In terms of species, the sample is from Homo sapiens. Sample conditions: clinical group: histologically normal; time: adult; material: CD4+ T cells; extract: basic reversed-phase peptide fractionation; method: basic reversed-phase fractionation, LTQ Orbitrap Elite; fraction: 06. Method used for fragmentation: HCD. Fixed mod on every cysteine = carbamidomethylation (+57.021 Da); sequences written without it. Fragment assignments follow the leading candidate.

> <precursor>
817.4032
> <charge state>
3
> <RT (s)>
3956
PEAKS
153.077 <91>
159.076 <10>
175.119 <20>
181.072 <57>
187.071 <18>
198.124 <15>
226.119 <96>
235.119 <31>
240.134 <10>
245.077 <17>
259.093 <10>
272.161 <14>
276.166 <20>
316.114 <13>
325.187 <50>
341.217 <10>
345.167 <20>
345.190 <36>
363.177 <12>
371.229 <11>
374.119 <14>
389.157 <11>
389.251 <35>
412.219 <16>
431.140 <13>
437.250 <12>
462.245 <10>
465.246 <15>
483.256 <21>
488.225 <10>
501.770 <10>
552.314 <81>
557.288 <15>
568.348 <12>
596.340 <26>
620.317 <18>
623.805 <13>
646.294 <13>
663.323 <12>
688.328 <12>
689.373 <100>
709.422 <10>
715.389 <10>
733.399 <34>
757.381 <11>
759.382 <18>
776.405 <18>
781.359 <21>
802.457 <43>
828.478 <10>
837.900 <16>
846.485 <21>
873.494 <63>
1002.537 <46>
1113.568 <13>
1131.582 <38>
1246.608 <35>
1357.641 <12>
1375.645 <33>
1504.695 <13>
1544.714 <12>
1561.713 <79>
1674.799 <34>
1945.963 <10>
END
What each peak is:
y1 175.12
y2 276.17
y3 389.25
y4 552.31
y5 689.37
y5 2+ 345.19
y6 802.46
y7 873.49
y7 2+ 437.25
y8 1002.54
y8 2+ 501.77
y9 1131.58
y10 1246.61
y10 2+ 623.81
y11 1375.65
y11 2+ 688.33
y12 1504.70
y13 1561.71
y13 2+ 781.36
y14 1674.80
y14 2+ 837.90
y17 1945.96
y20 3+ 757.38
b1 181.07
b6 663.32
b7 776.41
y9-H2O 1113.57
y9-H2O 2+ 557.29
y11-H2O 1357.64
b3-NH3 389.16
b4-NH3 488.23
b6-NH3 646.29
b7-NH3 759.38
b9-NH3 2+ 465.25
a1 153.08
int SA 159.08
int GE 187.07
int PQ-CO 198.12
int PQ 226.12
int ED 245.08
int EE 259.09
int SAL 272.16
int GEE 316.11
int PQV 325.19
int VSAL 371.23
int EED 374.12
int PQVS 412.22
int GEED 431.14
int PQVSA 483.26
int PQVSAL 596.34
Plausible peptides:
* [+43.0058]-HPQVSALLGEEDEEALHYLTR | very high
PTMs: carbamylation on the N-terminus
Chemical formula: C106H164N30O37
Calculated mass: 2449.1874 Da
Mass error: +0.2 ppm
Explained intensity: 87%
Cleavages seen: 17 of 20
Protein match: Protein SET (SET, Q01105)
Position in protein: 102-122
Species: Homo sapiens
Measured neutral mass: 2449.188 Da